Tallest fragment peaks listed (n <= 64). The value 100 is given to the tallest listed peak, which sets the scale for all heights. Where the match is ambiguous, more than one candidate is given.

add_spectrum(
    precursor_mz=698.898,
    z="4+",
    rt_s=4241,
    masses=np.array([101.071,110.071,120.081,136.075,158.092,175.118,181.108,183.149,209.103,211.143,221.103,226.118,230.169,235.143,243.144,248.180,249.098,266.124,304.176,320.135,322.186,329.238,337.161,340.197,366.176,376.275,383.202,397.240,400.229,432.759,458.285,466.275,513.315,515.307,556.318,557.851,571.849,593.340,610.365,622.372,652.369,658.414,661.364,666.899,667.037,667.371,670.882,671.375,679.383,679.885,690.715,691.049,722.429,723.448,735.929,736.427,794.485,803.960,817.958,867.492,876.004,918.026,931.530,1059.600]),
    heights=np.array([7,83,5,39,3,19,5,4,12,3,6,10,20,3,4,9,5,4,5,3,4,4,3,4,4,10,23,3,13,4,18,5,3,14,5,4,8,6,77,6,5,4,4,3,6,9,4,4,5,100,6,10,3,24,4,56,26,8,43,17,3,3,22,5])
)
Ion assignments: 175.118 = y1 +R, 400.229 = y3 +PQ, 513.315 = y4 +L, 610.365 = y5 +P, 723.448 = y6 +I, 794.485 = y7 +A, 466.275 = y8 2+ +H, 1059.600 = y9 +Q, 661.364 = y11 2+ +YV, 329.238 = b1 +(tmt)-V, 458.285 = b4 2+ +NK(tmt)D, 515.307 = b5 2+ +N, 571.849 = b6 2+ +L, 622.372 = b7 2+ +T, 679.885 = b8 2+ +D, 736.427 = b9 2+ +L, 817.958 = b10 2+ +Y, 867.492 = b11 2+ +V, 667.037 = b13 3+ +QH, 690.715 = b14 3+ +A, 158.092 = y1-NH3, 383.202 = y3-NH3, 593.340 = y5-NH3, 670.882 = b8-H2O 2+, 671.375 = b8-NH3 2+, 931.530 = precursor 3+, 181.108 = int HA-CO, 183.149 = int IP-CO, 209.103 = int HA, 211.143 = int IP, 226.118 = int PQ, 266.124 = int QH, 322.186 = int HAI, 337.161 = int QHA, 101.071 = immonium Q, 110.071 = immonium H, 136.075 = immonium Y, 230.169 = tag ion, 667.371 = b13 3+ isotope, 691.049 = b14 3+ isotope
Peptide: (tmt)-VNK(tmt)DNLTDLYVQHAIPLPQR
Confidence in the match: 99%
Share of listed intensity explained: 86%
Bonds covered: 16 of 19
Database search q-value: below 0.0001
Order not fixed by the main ion series: N2-D4, P18-Q19

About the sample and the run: organism=Mus musculus. Recorded for this sample: material: CD4+ T cell blasts; extract: streptavidin affinity purification; mixed: p110δ-AviTag vs control pull-down, unstimulated vs TCR-stimulated. Peptides were generated by digestion with trypsin. Fragmentation by HCD; spectra measured on Q Exactive Plus.